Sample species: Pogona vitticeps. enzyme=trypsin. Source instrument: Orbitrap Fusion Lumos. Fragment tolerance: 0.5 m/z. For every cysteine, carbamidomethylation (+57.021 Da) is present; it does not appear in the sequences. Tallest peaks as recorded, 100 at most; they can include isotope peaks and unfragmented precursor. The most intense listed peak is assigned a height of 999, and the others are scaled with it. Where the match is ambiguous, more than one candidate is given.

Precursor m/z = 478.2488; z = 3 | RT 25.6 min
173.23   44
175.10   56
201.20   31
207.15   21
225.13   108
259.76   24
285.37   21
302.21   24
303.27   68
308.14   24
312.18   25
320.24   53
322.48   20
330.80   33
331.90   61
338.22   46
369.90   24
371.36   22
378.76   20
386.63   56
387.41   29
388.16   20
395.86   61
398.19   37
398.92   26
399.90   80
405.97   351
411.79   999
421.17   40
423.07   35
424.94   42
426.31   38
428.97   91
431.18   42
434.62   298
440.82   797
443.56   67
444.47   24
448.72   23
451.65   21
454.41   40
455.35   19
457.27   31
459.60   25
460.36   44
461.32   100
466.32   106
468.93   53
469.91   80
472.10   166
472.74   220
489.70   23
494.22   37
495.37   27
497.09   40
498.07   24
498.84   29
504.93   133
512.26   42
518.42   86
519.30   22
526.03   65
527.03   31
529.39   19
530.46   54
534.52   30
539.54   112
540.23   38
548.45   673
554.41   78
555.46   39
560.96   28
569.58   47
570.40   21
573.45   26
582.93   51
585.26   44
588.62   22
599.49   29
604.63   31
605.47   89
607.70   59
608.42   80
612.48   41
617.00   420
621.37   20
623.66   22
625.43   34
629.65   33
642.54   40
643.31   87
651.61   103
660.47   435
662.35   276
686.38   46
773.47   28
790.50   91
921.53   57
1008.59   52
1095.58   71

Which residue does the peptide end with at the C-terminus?
It is arginine (R).

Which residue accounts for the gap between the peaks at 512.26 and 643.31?
Here the gap is 131.05, a match for methionine (M) with its residue mass of 131.04.

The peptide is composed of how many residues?
Length: 13 residues.

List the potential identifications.
ISHSSMQGSSKKR (prob. 99%)

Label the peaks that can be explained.
175.10: y1, 303.27: y2, 518.42: y4, 605.47: y5, 662.35: y6, 790.50: y7, 921.53: y8, 461.32: y8++, 1008.59: y9, 504.93: y9++, 1095.58: y10, 548.45: y10++, 617.00: y11++, 411.79: y11+++, 660.47: y12++, 440.82: y12+++, 201.20: b2, 338.22: b3, 512.26: b5, 643.31: b6, 539.54: y10-H2O++, 651.61: y12-H2O++, 320.24: b3-H2O, 519.30: y4 iso1

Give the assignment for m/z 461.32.
For m/z 461.32, the assignment is y8++: the last 8 residues (MQGSSKKR), charge 2+.

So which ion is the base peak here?
At m/z 411.79: y11+++, corresponding to the last 11 residues (HSSMQGSSKKR), charge 3+.